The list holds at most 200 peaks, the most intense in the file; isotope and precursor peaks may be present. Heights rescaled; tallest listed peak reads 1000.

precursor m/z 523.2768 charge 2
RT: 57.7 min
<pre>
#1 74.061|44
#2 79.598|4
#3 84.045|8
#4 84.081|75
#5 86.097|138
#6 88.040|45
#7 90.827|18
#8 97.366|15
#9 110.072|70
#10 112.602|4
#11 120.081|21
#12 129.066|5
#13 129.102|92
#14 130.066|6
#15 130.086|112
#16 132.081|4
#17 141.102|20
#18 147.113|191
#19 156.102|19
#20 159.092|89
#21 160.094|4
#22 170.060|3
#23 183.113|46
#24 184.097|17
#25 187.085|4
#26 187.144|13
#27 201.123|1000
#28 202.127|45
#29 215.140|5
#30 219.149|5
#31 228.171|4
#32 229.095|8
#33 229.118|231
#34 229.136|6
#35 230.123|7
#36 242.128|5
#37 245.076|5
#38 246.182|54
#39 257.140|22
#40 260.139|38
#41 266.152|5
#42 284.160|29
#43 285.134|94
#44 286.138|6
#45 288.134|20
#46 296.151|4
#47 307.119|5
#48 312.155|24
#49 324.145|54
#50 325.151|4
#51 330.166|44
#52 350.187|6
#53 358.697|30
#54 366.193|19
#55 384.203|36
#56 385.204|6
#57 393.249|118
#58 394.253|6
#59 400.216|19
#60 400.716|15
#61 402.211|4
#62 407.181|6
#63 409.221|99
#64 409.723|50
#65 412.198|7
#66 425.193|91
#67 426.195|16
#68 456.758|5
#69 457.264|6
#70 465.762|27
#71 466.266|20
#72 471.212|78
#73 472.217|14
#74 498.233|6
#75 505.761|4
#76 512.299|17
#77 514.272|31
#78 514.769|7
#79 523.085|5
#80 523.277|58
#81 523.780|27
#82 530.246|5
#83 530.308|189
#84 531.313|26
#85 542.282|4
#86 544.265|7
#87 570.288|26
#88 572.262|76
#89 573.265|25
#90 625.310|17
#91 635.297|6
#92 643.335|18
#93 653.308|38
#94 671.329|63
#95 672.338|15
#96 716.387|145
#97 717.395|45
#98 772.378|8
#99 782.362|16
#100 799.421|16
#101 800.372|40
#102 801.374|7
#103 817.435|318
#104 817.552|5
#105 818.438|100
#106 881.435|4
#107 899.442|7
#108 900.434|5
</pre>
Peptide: DLTWHFVK (confidence 0.99)
Elemental formula: C51H72N12O12; Monoisotopic mass: 1044.5393 Da; Mass error: -0.2 ppm; Explained intensity: 91%; Bond coverage: 7 of 7; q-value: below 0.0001; Species: Paracoccus denitrificans; Observed mass: 1044.539 Da
Fragment assignments: T immonium at 74.061, K-NH3 immonium at 84.081, L/I immonium at 86.097, a1 at 88.040, H immonium at 110.072, F immonium at 120.081, y1-H2O at 129.102, y1-NH3 at 130.086, y1 at 147.113, W immonium at 159.092, W immonium iso1 at 160.094, internal LT-CO at 187.144, a2 at 201.123, a2 iso1 at 202.127, internal LT at 215.140, y2-H2O at 228.171, b2 at 229.118, b2 iso1 at 230.123, y2 at 246.182, internal HF-CO at 257.140, internal TW-CO at 260.139, internal HF at 285.134, internal HF iso1 at 286.138, internal TW at 288.134, internal WH-CO at 296.151, b3-H2O at 312.155, internal WH at 324.145, internal WH iso1 at 325.151, b3 at 330.166, y5-NH3++ at 350.187, y5++ at 358.697, internal HFV at 384.203, internal HFV iso1 at 385.204, y3 at 393.249, y3 iso1 at 394.253, y6-H2O++ at 400.216, y6-H2O++ iso1 at 400.716, internal TWH-H2O at 407.181, y6++ at 409.221, y6++ iso1 at 409.723, internal TWH at 425.193, internal TWH iso1 at 426.195, y7-H2O++ at 456.758, y7++ at 465.762, y7++ iso1 at 466.266, internal WHF at 471.212, internal WHF iso1 at 472.217, b4-H2O at 498.233, y4-H2O at 512.299, p-H2O++ at 514.272, p-H2O++ iso1 at 514.769, p++ at 523.277, p++ iso1 at 523.780, y4 at 530.308, y4 iso1 at 531.313, internal TWHF at 572.262, internal TWHF iso1 at 573.265, a5 at 625.310, b5-H2O at 635.297, b5 at 653.308, y5 at 716.387, y5 iso1 at 717.395, a6 at 772.378, b6-H2O at 782.362, y6-H2O at 799.421, b6 at 800.372, b6 iso1 at 801.374, y6 at 817.435, y6 iso1 at 818.438, b7-H2O at 881.435, b7 at 899.442

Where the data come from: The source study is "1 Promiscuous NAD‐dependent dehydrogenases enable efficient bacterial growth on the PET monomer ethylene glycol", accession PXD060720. The sample analysed here came from Paracoccus denitrificans SD1. Sample conditions: material: cells. Protease for the digest: trypsin. Instrument: Orbitrap Exploris 480, HCD.